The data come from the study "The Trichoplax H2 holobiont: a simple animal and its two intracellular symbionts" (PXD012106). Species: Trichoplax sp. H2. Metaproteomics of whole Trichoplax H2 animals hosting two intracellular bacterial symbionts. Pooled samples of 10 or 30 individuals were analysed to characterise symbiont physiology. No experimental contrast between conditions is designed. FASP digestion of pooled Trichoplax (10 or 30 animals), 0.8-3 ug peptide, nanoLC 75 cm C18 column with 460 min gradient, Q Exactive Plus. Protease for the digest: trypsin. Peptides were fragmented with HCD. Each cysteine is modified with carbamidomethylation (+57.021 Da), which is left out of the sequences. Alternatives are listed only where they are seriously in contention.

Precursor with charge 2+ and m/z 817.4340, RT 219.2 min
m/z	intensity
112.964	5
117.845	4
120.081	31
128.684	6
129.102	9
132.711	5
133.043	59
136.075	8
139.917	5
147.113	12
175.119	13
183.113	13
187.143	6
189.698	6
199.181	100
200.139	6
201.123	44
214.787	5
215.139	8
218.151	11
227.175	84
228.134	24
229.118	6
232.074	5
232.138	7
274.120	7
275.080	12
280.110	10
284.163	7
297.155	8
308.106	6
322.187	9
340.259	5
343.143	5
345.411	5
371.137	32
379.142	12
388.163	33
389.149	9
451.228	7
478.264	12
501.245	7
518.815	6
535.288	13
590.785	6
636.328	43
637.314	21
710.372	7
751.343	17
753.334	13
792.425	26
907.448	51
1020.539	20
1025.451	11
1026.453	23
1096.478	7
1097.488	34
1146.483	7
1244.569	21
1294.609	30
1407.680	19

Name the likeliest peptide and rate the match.
1. IIINCLN(+0.98)GVTGPYAK, probability 99%

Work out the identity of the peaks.
147.113,y(1)
218.151,y(2)
478.264,y(4)
535.288,y(5)
636.328,y(6)
792.425,y(8)
907.448,y(9)
1020.539,y(10)
590.785,y(11)^2
1294.609,y(12)
1407.680,y(13)
227.175,b(2)
340.259,b(3)
129.102,y(1)-H2O
200.139,y(2)-H2O
201.123,y(2)-NH3
199.181,a(2)
228.134,int(IN)
229.118,int(LN(+0.98))
274.120,int(CL)
275.080,int(NC)
388.163,int(INC)
389.149,int(CLN(+0.98))
501.245,int(IINC)
133.043,C(cam) immonium
136.075,Y immonium

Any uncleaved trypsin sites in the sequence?
The peptide contains none.

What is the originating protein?
phosphoglucomutase (alpha-D-glucose-1,6-bisphosphate-dependent) (TRIADDRAFT_29275, B3S4S6, Trichoplax adhaerens), residues 220 to 234.

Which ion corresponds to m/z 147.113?
Ion y(1) is the peak at m/z 147.113: the last residue (K), charge 1+.